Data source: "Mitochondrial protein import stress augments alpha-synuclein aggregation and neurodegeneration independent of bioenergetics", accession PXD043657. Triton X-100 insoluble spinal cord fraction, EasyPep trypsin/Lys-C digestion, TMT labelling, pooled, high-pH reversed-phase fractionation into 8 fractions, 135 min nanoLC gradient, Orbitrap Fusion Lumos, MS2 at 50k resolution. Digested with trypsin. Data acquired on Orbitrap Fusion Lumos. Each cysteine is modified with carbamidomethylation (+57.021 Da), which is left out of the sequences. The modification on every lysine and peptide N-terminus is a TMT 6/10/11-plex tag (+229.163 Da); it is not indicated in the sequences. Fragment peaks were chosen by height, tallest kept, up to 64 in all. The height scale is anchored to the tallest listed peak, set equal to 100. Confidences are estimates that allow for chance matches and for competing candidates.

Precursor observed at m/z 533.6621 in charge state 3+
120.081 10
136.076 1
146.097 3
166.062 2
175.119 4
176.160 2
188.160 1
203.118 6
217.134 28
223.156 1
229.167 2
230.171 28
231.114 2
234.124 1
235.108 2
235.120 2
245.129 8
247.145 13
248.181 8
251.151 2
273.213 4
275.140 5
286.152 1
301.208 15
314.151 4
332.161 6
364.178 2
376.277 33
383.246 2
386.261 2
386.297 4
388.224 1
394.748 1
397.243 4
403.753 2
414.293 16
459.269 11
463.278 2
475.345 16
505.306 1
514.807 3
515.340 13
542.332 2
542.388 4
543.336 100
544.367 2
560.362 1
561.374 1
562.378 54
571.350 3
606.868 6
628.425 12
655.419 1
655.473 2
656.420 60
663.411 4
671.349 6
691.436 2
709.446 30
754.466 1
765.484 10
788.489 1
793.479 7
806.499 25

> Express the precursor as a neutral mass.
Computed: 1597.964 Da. Method: (m/z − 1.00728) × 3.

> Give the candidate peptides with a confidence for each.
ALELHPFSVK
Estimated confidence: very strong

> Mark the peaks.
120.081 is imm F; 217.134 is int(PF-CO); 223.156 is int(LH-CO); 230.171 is whole tag; 235.108 is int(FS); 235.120 is int(HP); 245.129 is int(PF); 251.151 is int(LH); 273.213 is a1; 301.208 is b1; 314.151 is int(PFS-H2O); 332.161 is int(PFS); 376.277 is y1; 386.297 is a2; 394.748 is y5-H2O(2+); 397.243 is b5(2+); 403.753 is y5(2+); 414.293 is b2; 463.278 is y6-H2O(2+); 475.345 is y2; 515.340 is a3; 543.336 is b3; 544.367 is y3-H2O; 562.378 is y3; 628.425 is a4; 656.420 is b4; 691.436 is y4-H2O; 709.446 is y4; 765.484 is a5; 788.489 is y5-H2O; 793.479 is b5; 806.499 is y5

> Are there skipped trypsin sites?
No site was missed.

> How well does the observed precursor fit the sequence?
Referenced to the computed m/z of 533.6605, the error is +2.9 ppm.

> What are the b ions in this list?
b1, b2, b3, b4 and b5.